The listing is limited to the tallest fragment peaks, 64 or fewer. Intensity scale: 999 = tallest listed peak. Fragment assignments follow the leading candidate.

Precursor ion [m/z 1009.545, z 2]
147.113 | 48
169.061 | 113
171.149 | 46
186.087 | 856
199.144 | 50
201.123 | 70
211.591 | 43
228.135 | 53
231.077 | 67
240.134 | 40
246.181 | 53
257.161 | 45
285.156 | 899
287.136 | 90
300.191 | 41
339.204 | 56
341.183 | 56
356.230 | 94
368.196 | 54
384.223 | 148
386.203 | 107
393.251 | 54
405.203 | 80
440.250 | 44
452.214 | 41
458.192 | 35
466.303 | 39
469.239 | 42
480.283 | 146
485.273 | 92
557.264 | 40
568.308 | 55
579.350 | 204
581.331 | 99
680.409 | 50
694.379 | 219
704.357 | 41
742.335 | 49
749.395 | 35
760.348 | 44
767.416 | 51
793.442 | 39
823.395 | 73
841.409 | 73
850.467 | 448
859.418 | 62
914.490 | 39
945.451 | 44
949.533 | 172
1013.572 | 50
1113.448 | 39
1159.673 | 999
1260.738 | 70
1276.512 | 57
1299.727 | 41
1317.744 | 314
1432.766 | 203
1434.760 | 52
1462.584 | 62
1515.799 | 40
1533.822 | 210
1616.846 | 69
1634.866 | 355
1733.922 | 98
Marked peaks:
147.113  y1
169.061  b2-NH3
171.149  VV-CO internal
186.087  b2
199.144  VV internal
201.123  VT internal
228.135  QV internal
246.181  y2
257.161  a3
285.156  b3
300.191  VVT internal
356.230  a4
384.223  b4
393.251  y3
466.303  PLVGV internal
480.283  y4
485.273  b5
568.308  b6-H2O
579.350  y5
581.331  PLVGVN[Deamidated] internal
694.379  y6
767.416  y15²⁺
793.442  y7
841.409  b9-H2O
850.467  y8
859.418  b9
949.533  y9
1159.673  y11
1299.727  y13-H2O
1317.744  y13
1432.766  y14
1515.799  y15-H2O
1533.822  y15
1616.846  y16-H2O
1634.866  y16
1733.922  y17
Likeliest peptide: GQVVTTDGTPLVGVN[Deamidated]VSFVK
How sure: high, 99%
Other candidates: none found
PTMs: deamidation on N15 | Monoisotopic mass: 2017.0732 Da | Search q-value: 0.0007 | Residues the ladder does not order: G1-Q2, G8-T9, P10-L11

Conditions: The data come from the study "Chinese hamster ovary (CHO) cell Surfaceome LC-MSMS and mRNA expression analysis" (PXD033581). The sample was prepared from Cricetulus griseus. Conditions of this sample: strain: CHO cells; material: cells; extract: cell surface capture N-glycopeptides (biotin hydrazide, streptavidin, PNGaseF release). Proteolysis: trypsin. The measurements were made on Q Exactive HF-X.